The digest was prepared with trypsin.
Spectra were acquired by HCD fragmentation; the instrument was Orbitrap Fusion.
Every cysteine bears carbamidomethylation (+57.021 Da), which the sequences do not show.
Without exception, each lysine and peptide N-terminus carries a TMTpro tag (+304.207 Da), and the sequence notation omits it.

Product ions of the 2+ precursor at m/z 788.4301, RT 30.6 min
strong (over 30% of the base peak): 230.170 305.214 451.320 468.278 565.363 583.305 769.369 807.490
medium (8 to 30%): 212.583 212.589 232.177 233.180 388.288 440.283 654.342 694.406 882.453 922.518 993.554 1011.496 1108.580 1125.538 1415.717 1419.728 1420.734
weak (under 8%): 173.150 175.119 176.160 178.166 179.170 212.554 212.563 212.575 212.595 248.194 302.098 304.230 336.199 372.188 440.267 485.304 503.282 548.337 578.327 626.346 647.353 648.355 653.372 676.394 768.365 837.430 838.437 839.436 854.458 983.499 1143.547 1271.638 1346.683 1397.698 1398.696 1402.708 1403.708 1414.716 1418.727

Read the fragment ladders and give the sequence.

Given a precursor m/z of 788.4301 and a charge of 2+, the neutral mass equals 1574.846 Da.

y series, C-terminal end first, starting from the mass of water plus a proton (19.018):
y1 451.320: +432.302 = K(+304.21)
y2 565.363: +114.043 = N
y3 694.406: +129.043 = E
y4 807.490: +113.084 = L/I
y5 922.518: +115.028 = D
y6 993.554: +71.036 = A
y7 1108.580: +115.026 = D
Gap from the last y ion to MH+: 467.27 = Y with the terminal +304.21

We read the b series from the N-terminus, starting from a proton (1.007):
b1 468.278: +467.271 = Y with the terminal +304.21
b2 583.305: +115.027 = D
b3 654.342: +71.037 = A
b4 769.369: +115.027 = D
b5 882.453: +113.084 = L/I
b6 1011.496: +129.043 = E
b7 1125.538: +114.042 = N
How far from the last b ion to MH+ minus water? 432.30 = K(+304.21)

YDADLENK is the matched peptide, and its calculated mass is 1574.844 Da. The mass differences alone cannot distinguish L from I.

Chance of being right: 0.99
What each peak is:
m/z 769.369: b4
m/z 583.305: b2
m/z 305.214: cleaved tag
m/z 565.363: y2
m/z 451.320: y1
m/z 807.490: y4
m/z 468.278: b1
m/z 882.453: b5
m/z 440.283: a1
m/z 1011.496: b6
m/z 694.406: y3
m/z 993.554: y6
m/z 654.342: b3
m/z 1125.538: b7
m/z 1108.580: y7
m/z 922.518: y5
m/z 548.337: y2-17
m/z 676.394: y3-18
m/z 854.458: a5
m/z 302.098: internal-DAD
m/z 626.346: a3
m/z 983.499: a6